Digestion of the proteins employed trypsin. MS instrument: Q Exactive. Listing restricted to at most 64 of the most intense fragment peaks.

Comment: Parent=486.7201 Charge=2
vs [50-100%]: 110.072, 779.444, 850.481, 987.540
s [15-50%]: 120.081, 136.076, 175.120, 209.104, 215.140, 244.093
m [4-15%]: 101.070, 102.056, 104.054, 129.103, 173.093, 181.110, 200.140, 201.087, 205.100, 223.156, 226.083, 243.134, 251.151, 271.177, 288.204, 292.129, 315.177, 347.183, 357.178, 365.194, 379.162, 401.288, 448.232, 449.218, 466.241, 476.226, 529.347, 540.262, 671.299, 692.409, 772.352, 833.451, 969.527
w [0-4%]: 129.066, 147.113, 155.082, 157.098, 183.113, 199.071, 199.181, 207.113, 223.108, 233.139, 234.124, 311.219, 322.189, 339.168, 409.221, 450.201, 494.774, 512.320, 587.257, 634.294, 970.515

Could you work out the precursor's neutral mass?
It comes to 971.426 Da, via (m/z − 1.00728) × 2.

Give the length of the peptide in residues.
8 residues long.

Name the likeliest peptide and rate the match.
AETMMSFR
Match confidence: firm, 99%
Alternatives: none

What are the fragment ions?
y1 175.120
y2 322.189
y3 409.221
y4 540.262
y5 671.299
y6 772.352
b2 201.087
a2 173.093
E immonium 102.056
M immonium 104.054
F immonium 120.081
Probable second peptide in the scan: IENLHASYQIIR, 3+, precursor 486.27. Ions: b2 243.134, y2 288.204, b3 357.178, y3 401.288, y4 529.347, y5 692.409, y6 779.444, y7 850.481, y8 987.540